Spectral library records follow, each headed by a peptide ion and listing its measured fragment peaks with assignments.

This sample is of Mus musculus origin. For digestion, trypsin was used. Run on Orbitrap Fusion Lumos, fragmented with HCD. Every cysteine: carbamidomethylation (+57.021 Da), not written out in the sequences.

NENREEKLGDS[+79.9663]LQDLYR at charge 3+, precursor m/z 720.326
173.128/5
175.118/18 y(1)
178.239/6
201.122/4
216.097/5 a(2)
237.134/4
240.134/6
244.092/9 b(2)
244.166/4
313.188/7
321.156/5 y(2)-NH3
338.182/9 y(2)
348.203/5
357.222/6
378.214/5
392.672/17
406.673/5
447.270/8
450.714/6 b(7)(2+)
451.266/25 y(3)
459.292/11
486.291/6
490.243/5
493.258/7
498.248/17 b(8)-H2O(2+)
506.275/17
507.254/21 b(8)(2+)
514.241/5 b(4)
515.225/4
535.766/11 b(9)(2+)
564.230/5
566.291/23 y(4)
588.334/5
593.275/7 b(10)(2+)
593.779/7 b(10)(2+)+i
606.980/7
627.788/6 b(11)-H3PO4(2+)
631.255/4
643.276/5 b(5)
657.330/6
661.821/7
670.341/11
670.831/5
671.329/7
672.347/5
674.340/4
676.332/14 y(5)-H2O
676.657/5
677.326/5 y(5)-NH3
681.669/9
681.997/14
682.328/23
684.328/4 b(12)-H3PO4(2+)
687.668/62 precursor-H3PO4(3+)
688.003/100 precursor-H3PO4(3+)+i
693.678/6
694.349/37 y(5)
703.352/12
714.991/8
715.293/11
729.402/8
738.385/9
740.889/7
755.296/8 b(6)-NH3
767.424/5
768.387/13
772.321/25 b(6)
779.425/5
789.347/16
796.358/7
805.871/6 b(14)-H3PO4(2+)
807.431/17 y(6)
828.404/6
828.918/4
832.394/10
833.410/6
837.397/5
876.453/28 y(7)-H3PO4
883.394/6 b(7)-NH3
900.416/26 b(7)
909.441/5
910.463/5
914.490/6
942.995/4
974.457/6
975.445/4
979.467/10
991.483/13 y(8)-H3PO4
1011.541/42
1013.487/5 b(8)
1048.503/59 y(9)-H3PO4
1062.453/4
1066.530/5
1067.508/4
1070.531/4 b(9)
1079.473/4
1093.515/15
1146.483/8 y(9)
1161.586/13 y(10)-H3PO4
1190.551/5
Probability: 90%

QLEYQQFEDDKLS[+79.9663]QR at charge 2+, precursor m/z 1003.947
157.097/16
166.049/22
167.081/37
169.097/16
175.119/33 y(1)
178.235/20
181.098/16
183.076/34
183.148/16
185.091/18
195.076/16
196.144/19
197.128/31
199.107/20
200.103/40
213.087/16
214.155/37 a(2)
224.138/19 b(2)-H2O
225.123/19 b(2)-NH3
226.118/41
226.155/17
227.102/36
240.097/14
241.082/15
242.150/37 b(2)
244.165/100
257.126/14
292.130/35
300.118/21
303.179/21 y(2)
309.156/50
327.167/19
339.202/26
353.181/26 b(3)-H2O
354.168/38 b(3)-NH3
355.202/16
369.226/15
371.193/37 b(3)
372.199/38 y(3)-H3PO4
407.190/16
413.131/28
422.242/15
471.222/15
484.169/32
485.200/17
485.283/41 y(4)-H3PO4
497.283/67
517.237/18 b(4)-NH3
613.379/92 y(5)-H3PO4
679.317/22
683.404/26
684.417/15
699.327/16
702.343/33
710.381/23
728.404/56 y(6)-H3PO4
780.387/25
826.387/22 y(6)
834.878/16
843.427/42 y(7)-H3PO4
859.428/14
877.453/92
878.443/27
893.431/16
937.438/18 b(7)
937.925/24
945.954/32
946.451/91
947.426/18
954.452/15
954.956/29 precursor-H3PO4(2+)
955.461/57 precursor-H3PO4(2+)+i
955.946/16
960.481/33
971.828/25
972.474/59 y(8)-H3PO4
976.486/17
977.481/28
985.516/24
998.970/14
1012.438/14
1050.530/15
1102.520/19
1119.540/79 y(9)-H3PO4
1139.536/18
1140.521/14
1153.619/18
1202.575/16
1229.586/25
1230.576/39
1247.598/42 y(10)-H3PO4
1303.632/14
1358.636/19
1359.641/27
1374.643/19
1375.645/41 y(11)-H3PO4
1380.707/15
1538.725/28 y(12)-H3PO4
1539.733/45 y(12)-H3PO4+i
1668.766/16
Probability: 99%

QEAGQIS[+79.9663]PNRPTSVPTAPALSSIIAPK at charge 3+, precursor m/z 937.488
169.097/25 int AP
171.112/18 int PT-CO
178.231/13
181.097/36 int PT-H2O
186.087/12 int GQ
195.077/12
199.108/15 int PT
212.103/15 int PN
213.086/15
226.155/15 y(2)-H2O
230.113/34 a(2)
240.098/26 b(2)-H2O
241.082/23 b(2)-NH3
244.165/100 y(2)
252.134/36 int PTA-H2O
257.124/25 int AGQ
258.108/40 b(2)
270.146/25 int PTA
282.181/20 int PAL
311.135/11 b(3)-H2O
312.119/27 b(3)-NH3
315.203/47 y(3)
329.146/24 b(3)
351.202/14
369.142/18 b(4)-NH3
369.213/22 int VPTA
386.168/25 b(4)
428.286/23 y(4)
438.235/32 int PTAPA
456.247/11 int PALSS
472.277/10
496.215/20 b(5)-H2O
497.199/24 b(5)-NH3
498.809/24 y(10)(2+)
523.759/14
551.319/40 int PTAPAL
569.330/17 int PALSSI
622.811/10
628.402/11 y(6)
633.374/13 y(13)(2+)
635.323/15
640.368/12
648.805/10
652.330/10
657.317/24
666.329/12
678.324/13
682.416/14
706.848/13
707.362/20
715.435/20 y(7)
724.406/17
752.414/14
753.446/19
821.429/11
828.523/22 y(8)
841.424/10
899.160/14
899.517/23
906.519/10
919.398/10
933.967/12
934.489/15
951.552/10 y(19)-H2O(2+)
983.473/13
996.607/94 y(10)
1009.078/27 y(20)(2+)
1022.581/19
1043.576/12 y(21)-H3PO4(2+)
1046.505/13
1067.642/24 y(11)
1068.661/14
1077.549/10
1100.121/11 y(22)-H3PO4(2+)
1100.613/20
1118.528/12
1144.490/21 b(10)-NH3
1145.478/15
1162.623/11
1168.702/14 y(12)
1169.688/10
1190.612/12
1193.176/10
1193.652/11
1228.191/10 y(25)-H3PO4(2+)
1229.208/10
1265.746/76 y(13)
1331.646/12
1401.708/11
1402.705/30
1411.609/10
1412.622/11
1419.715/17
1429.676/15
1430.703/24
1447.721/15 b(14)-H3PO4
1459.790/10
1501.715/10
1511.681/11
1528.672/18 b(14)-NH3
Probability: 98%

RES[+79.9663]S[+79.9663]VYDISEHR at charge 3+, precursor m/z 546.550
136.075/73 immonium Y
147.112/22
167.081/10
175.119/28 y(1)
178.235/16
191.084/6
201.123/10 int IS
244.165/10
246.180/11
248.137/17
251.011/7
257.195/8
264.629/8 y(4)(2+)
272.172/11
279.097/13 int YD
286.149/10 b(2)
288.201/13
309.705/7
312.177/24 y(2)
321.170/8 y(5)(2+)
341.219/7
355.171/12 b(3)-H3PO4
424.194/18 y(3)-NH3
441.222/11 y(3)
460.219/11 y(7)(2+)
468.232/12
475.225/11
477.390/8
481.232/14
489.767/12
495.263/8
497.245/8
498.333/33
501.934/7
502.288/17
511.236/15
522.175/10 b(4)-H3PO4
523.262/43
525.239/30
528.254/100 y(4)
557.368/8
621.240/51 b(5)-H3PO4
641.335/33 y(5)
709.360/8
739.465/17
746.083/7
756.360/52 y(6)
801.355/39
879.445/12
899.330/10 b(7)-H3PO4
919.431/8 y(7)
997.308/13 b(7)
1053.926/8
1163.309/8
Probability: 99%